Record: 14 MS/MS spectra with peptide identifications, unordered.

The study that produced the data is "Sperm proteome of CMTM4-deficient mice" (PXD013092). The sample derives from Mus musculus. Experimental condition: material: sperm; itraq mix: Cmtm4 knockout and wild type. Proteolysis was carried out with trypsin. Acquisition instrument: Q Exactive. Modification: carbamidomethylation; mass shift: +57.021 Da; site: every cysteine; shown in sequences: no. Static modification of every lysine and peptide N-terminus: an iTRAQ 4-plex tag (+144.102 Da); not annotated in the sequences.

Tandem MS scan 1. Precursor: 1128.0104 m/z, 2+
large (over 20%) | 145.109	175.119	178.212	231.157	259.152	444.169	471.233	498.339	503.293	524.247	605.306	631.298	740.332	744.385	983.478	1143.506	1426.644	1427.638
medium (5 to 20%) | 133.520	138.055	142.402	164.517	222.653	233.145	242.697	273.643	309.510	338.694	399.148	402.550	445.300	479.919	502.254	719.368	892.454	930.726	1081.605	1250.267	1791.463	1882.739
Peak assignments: 175.119 y1, 503.293 y4, 719.368 y6, 983.478 y8, 1143.506 y9, 1426.644 y11, 259.152 b1, 471.233 b3, 740.332 b6-H2O, 231.157 a1, 399.148 internal-PDGE, 444.169 internal-PWC, 145.109 intact tag, 1427.638 y11 isotope
Best hit: NPDGETAPWCYTTDSQLR
ID confidence: 90%
Monoisotopic mass: 2254.0082 Da
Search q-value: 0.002
Precursor neutral mass: 2254.006 Da

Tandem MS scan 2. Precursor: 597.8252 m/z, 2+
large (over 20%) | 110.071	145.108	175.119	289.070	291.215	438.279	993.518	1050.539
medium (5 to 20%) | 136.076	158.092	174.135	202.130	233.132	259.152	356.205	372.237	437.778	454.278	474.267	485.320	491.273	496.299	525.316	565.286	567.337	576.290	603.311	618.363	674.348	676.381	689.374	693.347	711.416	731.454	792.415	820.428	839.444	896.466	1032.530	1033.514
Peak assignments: 175.119 y1, 676.381 y6, 839.444 y7, 896.466 y8, 993.518 y9, 202.130 b1, 356.205 b3, 576.290 b5, 689.374 b6, 158.092 y1-NH3, 174.135 a1, 136.076 immonium Y, 145.108 intact tag
Best hit: GPGYGIMSIR
ID confidence: 99%
Monoisotopic mass: 1193.6349 Da
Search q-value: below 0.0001
Precursor neutral mass: 1193.636 Da

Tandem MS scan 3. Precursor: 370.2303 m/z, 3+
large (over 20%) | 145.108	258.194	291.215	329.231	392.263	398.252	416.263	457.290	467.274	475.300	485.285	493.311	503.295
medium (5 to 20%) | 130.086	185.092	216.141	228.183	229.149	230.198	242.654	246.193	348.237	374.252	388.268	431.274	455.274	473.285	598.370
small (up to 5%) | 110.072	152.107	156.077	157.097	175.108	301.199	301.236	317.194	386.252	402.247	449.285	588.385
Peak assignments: 291.215 y1, 392.263 y2, 493.311 y3, 258.194 b1, 329.231 b2, 416.263 b3, 503.295 b4, 374.252 y2-H2O, 475.300 y3-H2O, 588.385 y4-H2O, 398.252 b3-H2O, 485.285 b4-H2O, 598.370 b5-H2O, 230.198 a1, 301.236 a2, 388.268 a3, 145.108 intact tag
Best hit: LASSLTTK
ID confidence: 99%
Monoisotopic mass: 1107.6743 Da
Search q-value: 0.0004
Precursor neutral mass: 1107.669 Da

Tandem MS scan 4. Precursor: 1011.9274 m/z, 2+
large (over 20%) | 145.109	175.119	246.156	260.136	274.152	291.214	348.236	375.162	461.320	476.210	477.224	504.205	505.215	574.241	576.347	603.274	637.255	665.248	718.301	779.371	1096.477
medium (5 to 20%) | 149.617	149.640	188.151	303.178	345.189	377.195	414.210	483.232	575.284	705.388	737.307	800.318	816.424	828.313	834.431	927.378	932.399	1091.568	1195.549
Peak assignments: 175.119 y1, 246.156 y2, 377.195 y3, 779.371 y7, 1096.477 y10, 1195.549 y11, 274.152 b1, 345.189 b2, 505.215 b3, 665.248 b4, 828.313 b5, 927.378 b6, 477.224 a3, 637.255 a4, 800.318 a5, 145.109 intact tag
Best hit: EACCYVAMDTATEMAR
ID confidence: 99%
Monoisotopic mass: 2021.8437 Da
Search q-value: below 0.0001
Precursor neutral mass: 2021.840 Da

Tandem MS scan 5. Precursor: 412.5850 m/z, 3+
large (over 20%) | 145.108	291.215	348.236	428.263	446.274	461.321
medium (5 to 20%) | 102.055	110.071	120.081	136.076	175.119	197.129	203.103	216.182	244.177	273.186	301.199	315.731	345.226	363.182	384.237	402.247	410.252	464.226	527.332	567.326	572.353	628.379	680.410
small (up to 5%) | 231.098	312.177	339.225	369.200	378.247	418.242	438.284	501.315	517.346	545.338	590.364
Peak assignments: 291.215 y1, 348.236 y2, 461.321 y3, 590.364 y4, 244.177 b1, 345.226 b2, 446.274 b3, 545.338 b4, 572.353 y4-H2O, 428.263 b3-H2O, 527.332 b4-H2O, 628.379 b5-H2O, 216.182 a1, 517.346 a4, 203.103 internal-TT, 231.098 internal-TE, 102.055 immonium E, 145.108 intact tag
Best hit: VTTVTEIGK
ID confidence: 99%
Monoisotopic mass: 1234.7376 Da
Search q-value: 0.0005
Precursor neutral mass: 1234.733 Da

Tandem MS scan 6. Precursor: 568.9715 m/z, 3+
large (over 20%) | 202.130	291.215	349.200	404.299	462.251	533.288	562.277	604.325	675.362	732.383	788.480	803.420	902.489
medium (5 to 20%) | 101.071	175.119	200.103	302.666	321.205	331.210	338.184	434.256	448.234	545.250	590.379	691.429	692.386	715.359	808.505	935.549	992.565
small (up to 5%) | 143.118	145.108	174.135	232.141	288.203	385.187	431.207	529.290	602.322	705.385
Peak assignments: 175.119 y1, 288.203 y2, 448.234 y3, 562.277 y4, 338.184 y5++, 732.383 y6, 232.141 b1, 331.210 b2, 462.251 b3, 533.288 b4, 604.325 b5, 675.362 b6, 803.420 b7, 902.489 b8, 431.207 y3-NH3, 545.250 y4-NH3, 715.359 y6-NH3, 434.256 a3, 200.103 internal-AQ, 101.071 immonium Q, 145.108 intact tag
Best hit: SVMAAAQVAGLNCLR
ID confidence: 99%
Monoisotopic mass: 1703.8933 Da
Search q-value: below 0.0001
Precursor neutral mass: 1703.893 Da

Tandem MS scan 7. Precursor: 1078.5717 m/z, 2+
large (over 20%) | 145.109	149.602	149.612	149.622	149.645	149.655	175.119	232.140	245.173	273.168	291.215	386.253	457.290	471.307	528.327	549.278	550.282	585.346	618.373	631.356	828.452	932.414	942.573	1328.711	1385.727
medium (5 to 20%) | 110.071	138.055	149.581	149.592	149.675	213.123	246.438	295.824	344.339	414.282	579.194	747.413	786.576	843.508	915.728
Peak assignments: 175.119 y1, 631.356 y6, 843.508 y8, 942.573 y9, 1328.711 y12, 1385.727 y13, 273.168 b1, 386.253 b2, 457.290 b3, 528.327 b4, 585.346 b5, 828.452 b7, 245.173 a1, 145.109 intact tag
Best hit: QLAAGWGPCEVLVSNALAR
ID confidence: 99%
Monoisotopic mass: 2155.1330 Da
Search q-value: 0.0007
Precursor neutral mass: 2155.129 Da

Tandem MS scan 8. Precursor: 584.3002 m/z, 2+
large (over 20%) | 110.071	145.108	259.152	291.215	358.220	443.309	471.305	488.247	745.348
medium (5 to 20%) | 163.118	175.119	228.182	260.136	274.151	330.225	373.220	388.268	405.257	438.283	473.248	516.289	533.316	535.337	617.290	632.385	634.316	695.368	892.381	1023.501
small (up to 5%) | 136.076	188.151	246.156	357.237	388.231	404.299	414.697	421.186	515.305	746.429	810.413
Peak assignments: 291.215 y1, 438.283 y2, 535.337 y3, 695.368 y4, 260.136 b1, 473.248 b3, 145.108 intact tag
Best hit: DVNCPFK
ID confidence: 90%
Monoisotopic mass: 1166.5998 Da
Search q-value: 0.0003
Precursor neutral mass: 1166.586 Da

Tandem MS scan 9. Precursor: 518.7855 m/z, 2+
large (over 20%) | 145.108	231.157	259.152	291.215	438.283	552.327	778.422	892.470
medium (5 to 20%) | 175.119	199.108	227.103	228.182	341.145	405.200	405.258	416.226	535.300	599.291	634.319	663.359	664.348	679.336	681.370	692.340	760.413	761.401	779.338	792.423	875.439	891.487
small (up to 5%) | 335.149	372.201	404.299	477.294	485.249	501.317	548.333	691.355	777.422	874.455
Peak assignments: 291.215 y1, 477.294 y2, 548.333 y3, 145.108 intact tag
Best hit: GADTAWK
ID confidence: 90%
Monoisotopic mass: 1035.5593 Da
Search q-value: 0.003
Precursor neutral mass: 1035.556 Da

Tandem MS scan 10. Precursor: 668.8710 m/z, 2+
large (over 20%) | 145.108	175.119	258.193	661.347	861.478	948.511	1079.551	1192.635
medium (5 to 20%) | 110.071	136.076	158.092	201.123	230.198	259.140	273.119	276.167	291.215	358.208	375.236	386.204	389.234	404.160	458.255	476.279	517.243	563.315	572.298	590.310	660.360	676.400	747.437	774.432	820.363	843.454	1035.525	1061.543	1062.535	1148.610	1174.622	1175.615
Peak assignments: 175.119 y1, 276.167 y2, 375.236 y3, 476.279 y4, 563.315 y5, 676.400 y6, 747.437 y7, 948.511 y9, 1079.551 y10, 258.193 b1, 389.234 b2, 590.310 b4, 661.347 b5, 774.432 b6, 158.092 y1-NH3, 259.140 y2-NH3, 358.208 y3-NH3, 1061.543 y10-H2O, 1062.535 y10-NH3, 458.255 b3-H2O, 572.298 b4-H2O, 843.454 b7-H2O, 230.198 a1, 660.360 p-NH3++, 201.123 internal-LS, 273.119 internal-SNA, 386.204 internal-SNAL, 404.160 internal-MSNA, 145.108 intact tag
Best hit: LMSNALSTVTR
ID confidence: 99%
Monoisotopic mass: 1335.7302 Da
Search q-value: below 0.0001
Precursor neutral mass: 1335.727 Da

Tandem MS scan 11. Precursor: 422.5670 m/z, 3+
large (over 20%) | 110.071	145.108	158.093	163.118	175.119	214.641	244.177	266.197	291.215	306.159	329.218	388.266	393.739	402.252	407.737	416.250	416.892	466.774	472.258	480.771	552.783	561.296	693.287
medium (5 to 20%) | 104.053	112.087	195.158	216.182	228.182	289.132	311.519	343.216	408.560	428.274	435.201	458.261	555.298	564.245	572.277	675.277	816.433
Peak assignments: 175.119 y1, 306.159 y2, 435.201 y3, 564.245 y4, 693.287 y5, 416.250 b4++, 480.771 b5++, 158.093 y1-NH3, 289.132 y2-NH3, 675.277 y5-H2O, 343.216 b3-NH3++, 407.737 b4-NH3++, 472.258 b5-NH3++, 416.892 p-NH3+++, 104.053 immonium M, 112.087 immonium R-NH3, 145.108 intact tag
Best hit: KREEEMR
ID confidence: 99%
Monoisotopic mass: 1264.6801 Da
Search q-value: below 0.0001
Precursor neutral mass: 1264.679 Da

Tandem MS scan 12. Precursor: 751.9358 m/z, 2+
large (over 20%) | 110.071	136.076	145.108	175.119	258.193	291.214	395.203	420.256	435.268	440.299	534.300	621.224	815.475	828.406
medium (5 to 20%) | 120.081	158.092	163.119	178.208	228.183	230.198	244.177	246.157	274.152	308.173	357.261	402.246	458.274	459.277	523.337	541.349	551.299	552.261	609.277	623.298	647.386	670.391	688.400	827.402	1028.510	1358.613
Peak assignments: 291.214 y1, 420.256 y2, 534.300 y3, 647.386 y4, 815.475 y6, 258.193 b1, 357.261 b2, 688.400 b5, 402.246 y2-H2O, 440.299 b3-H2O, 541.349 b4-H2O, 670.391 b5-H2O, 230.198 a1, 145.108 intact tag
Best hit: LVTTEPAINEK
ID confidence: 99%
Monoisotopic mass: 1501.8595 Da
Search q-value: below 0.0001
Precursor neutral mass: 1501.857 Da

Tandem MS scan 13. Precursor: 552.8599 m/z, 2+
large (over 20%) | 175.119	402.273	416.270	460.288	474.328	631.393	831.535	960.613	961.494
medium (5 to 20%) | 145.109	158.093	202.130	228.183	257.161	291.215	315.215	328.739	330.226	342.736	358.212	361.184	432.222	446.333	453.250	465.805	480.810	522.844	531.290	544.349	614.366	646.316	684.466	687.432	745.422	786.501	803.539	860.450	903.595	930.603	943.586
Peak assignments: 175.119 y1, 631.393 y5, 903.595 y6, 202.130 b1, 474.328 b2, 684.466 b4, 342.736 b4++, 831.535 b5, 416.270 b5++, 930.603 b6, 465.805 b6++, 158.093 y1-NH3, 257.161 y2-NH3, 614.366 y5-NH3, 446.333 a2, 803.539 a5, 544.349 p-NH3++, 358.212 internal-PLF, 145.109 intact tag
Best hit: GKPLFVR
ID confidence: 99%
Monoisotopic mass: 1103.7059 Da
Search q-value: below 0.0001
Precursor neutral mass: 1103.705 Da

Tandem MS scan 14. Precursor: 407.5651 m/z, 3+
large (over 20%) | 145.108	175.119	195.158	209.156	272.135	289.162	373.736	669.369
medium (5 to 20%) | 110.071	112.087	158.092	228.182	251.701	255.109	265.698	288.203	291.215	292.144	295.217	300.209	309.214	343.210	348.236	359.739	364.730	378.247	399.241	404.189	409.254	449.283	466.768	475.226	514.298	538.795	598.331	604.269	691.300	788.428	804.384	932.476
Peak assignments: 175.119 y1, 289.162 y2, 404.189 y3, 475.226 y4, 604.269 y5, 691.300 y6, 804.384 y7, 209.156 b1++, 265.698 b2++, 309.214 b3++, 373.736 b4++, 409.254 b5++, 466.768 b6++, 158.092 y1-NH3, 272.135 y2-NH3, 300.209 b3-H2O++, 364.730 b4-H2O++, 112.087 immonium R-NH3, 145.108 intact tag
Best hit: KLSEADNR
ID confidence: 99%
Monoisotopic mass: 1219.6764 Da
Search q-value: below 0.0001
Precursor neutral mass: 1219.673 Da